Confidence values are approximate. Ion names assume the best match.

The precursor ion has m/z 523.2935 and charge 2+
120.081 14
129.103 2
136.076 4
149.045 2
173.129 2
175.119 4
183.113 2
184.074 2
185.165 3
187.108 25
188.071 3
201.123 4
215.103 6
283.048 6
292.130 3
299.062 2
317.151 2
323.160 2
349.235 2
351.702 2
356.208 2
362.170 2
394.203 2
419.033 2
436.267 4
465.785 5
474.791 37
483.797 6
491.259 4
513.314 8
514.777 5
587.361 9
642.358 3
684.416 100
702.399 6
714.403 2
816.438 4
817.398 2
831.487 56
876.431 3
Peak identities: 120.081 -> Imm-F | 175.119 -> y1 | 187.108 -> a2 | 215.103 -> b2 | 362.170 -> b3 | 465.785 -> y8²⁺ | 513.314 -> y4-NH3 | 514.777 -> precursor-NH3²⁺ | 587.361 -> y5 | 684.416 -> y6 | 831.487 -> y7
Possible identities: {"DVFPGQVKR": "99%"}
Mods: none; Intensity explained: 66%; Bonds covered: 5 of 8; Observed mass: 1044.572 Da

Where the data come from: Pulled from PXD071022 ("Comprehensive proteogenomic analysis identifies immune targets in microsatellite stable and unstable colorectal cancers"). Source species: Homo sapiens. No protease step here; the peptides were measured undigested. Acquisition was done on Orbitrap Ascend.